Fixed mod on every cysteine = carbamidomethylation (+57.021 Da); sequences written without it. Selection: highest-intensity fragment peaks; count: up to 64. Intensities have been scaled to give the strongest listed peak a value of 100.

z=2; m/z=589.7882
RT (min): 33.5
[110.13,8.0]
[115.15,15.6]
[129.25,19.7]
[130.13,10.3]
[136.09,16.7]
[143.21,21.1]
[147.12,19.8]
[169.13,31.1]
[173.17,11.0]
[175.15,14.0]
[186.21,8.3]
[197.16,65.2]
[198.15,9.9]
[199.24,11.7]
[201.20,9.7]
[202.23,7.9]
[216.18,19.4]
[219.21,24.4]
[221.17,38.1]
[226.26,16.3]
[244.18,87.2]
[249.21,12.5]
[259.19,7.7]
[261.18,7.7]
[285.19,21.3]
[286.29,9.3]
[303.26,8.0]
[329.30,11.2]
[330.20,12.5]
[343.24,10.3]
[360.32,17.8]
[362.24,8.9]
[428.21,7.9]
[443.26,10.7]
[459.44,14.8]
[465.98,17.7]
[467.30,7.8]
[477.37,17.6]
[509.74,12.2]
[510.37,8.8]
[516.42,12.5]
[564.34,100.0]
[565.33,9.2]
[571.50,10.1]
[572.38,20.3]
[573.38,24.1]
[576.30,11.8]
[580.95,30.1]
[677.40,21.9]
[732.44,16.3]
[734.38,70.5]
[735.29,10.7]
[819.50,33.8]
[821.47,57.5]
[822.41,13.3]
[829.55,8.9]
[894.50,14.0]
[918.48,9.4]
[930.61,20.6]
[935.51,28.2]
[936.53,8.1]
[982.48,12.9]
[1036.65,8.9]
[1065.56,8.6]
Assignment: AATNSGISTNSR
P(correct): 90%
Chemical formula: C45H79N17O20
Precursor mass error: -5.8 ppm
Intensity explained: 46%
Termini: one end was not made by the enzyme
Explained peaks: 115.15 is a2, 143.21 is b2, 175.15 is y1, 216.18 is a3, 226.26 is b3-18, 244.18 is b3, 330.20 is a4, 428.21 is b5-17, 477.37 is y4, 564.34 is y5, 565.33 is y5 iso1, 580.95 is parent-18^2, 677.40 is y6, 734.38 is y7, 735.29 is y7 iso1, 821.47 is y8, 822.41 is y8 iso1, 918.48 is y9-17, 935.51 is y9, 936.53 is y9 iso1, 1036.65 is y10

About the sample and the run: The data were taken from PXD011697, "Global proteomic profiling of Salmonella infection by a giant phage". Organism(s): Salmonella phage SPN3US. The sample: material: cells; medium: M9CA medium with glucose. The sample was digested using trypsin. Spectra were acquired on Orbitrap Fusion Lumos. Fragments were measured at unit resolution, so match them within 0.5 m/z.